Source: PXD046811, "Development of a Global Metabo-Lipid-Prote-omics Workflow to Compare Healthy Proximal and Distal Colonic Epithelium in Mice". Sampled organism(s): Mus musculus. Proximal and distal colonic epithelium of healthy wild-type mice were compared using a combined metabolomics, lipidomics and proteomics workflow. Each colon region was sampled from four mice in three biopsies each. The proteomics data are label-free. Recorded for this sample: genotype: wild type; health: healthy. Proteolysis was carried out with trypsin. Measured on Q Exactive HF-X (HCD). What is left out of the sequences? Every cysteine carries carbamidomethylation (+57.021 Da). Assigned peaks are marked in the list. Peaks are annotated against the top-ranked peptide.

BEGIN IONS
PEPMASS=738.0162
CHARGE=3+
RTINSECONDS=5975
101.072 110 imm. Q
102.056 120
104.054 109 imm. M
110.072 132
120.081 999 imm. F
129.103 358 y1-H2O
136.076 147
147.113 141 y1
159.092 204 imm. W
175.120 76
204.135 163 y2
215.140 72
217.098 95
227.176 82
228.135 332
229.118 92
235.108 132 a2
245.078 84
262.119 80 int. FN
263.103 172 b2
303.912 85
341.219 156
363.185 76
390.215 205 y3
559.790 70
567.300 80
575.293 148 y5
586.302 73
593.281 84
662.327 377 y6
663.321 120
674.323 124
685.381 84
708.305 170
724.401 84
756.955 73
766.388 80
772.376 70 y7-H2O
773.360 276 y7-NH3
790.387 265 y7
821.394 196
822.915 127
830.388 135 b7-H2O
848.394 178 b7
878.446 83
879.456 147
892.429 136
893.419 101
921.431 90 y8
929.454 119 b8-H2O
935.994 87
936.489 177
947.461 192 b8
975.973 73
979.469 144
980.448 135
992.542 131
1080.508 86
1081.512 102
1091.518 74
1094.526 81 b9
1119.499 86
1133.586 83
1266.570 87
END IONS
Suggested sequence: FDGWDKVVFNT[Dehydrated]MQSGQWGK - 85%
Molecular formula: C102H142N26O28S
Matched intensity: 50%
Bond coverage: 11 of 18
Taxon: Mus musculus
Observed mass: 2211.027 Da
Order not fixed by the main ion series: F1-D2, G3-V7, N10-T11, G15-Q16